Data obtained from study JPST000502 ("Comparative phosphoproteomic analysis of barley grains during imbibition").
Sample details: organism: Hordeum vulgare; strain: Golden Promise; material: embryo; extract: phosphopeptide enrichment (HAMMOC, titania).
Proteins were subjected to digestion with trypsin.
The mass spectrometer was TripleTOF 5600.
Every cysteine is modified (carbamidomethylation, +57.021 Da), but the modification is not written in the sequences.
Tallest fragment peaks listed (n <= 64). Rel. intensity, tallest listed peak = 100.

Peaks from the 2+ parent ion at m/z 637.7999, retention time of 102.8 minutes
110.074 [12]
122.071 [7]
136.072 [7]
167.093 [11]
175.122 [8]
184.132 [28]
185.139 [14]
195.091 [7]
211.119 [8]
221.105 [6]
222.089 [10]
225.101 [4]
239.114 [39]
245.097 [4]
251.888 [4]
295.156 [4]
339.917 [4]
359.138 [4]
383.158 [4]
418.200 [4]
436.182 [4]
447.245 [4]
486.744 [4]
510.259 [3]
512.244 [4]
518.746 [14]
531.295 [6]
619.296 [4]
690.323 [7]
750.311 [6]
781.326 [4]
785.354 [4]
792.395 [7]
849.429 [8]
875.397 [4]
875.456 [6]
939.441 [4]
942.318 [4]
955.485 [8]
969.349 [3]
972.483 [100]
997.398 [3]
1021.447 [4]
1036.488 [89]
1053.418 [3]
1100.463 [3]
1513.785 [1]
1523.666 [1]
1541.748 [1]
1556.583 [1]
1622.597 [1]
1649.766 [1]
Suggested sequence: THPM(ox)NFLNER (prob. 99%)
Mods: oxidation on M4 | Calculated mass: 1273.5874 Da | Cleavages seen: 6 of 9 | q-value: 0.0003 | Measured neutral mass: 1273.585 Da | Order taken from the database: T1-H2, N5-F6, N8-E9
Peak assignments:
| m/z | ion |
|---|---|
| 972.483 | y8-CH4SO |
| 1036.488 | y8 |
| 239.114 | b2 |
| 518.746 | y8^2 |
| 110.074 | Imm-H |
| 175.122 | y1 |
| 211.119 | a2 |
| 792.395 | y6 |
| 221.105 | b2-H2O |
| 531.295 | y4 |
| 359.138 | int. PM(ox)N |
| 418.200 | y3 |
| 939.441 | y7 |
| 1100.463 | b9 |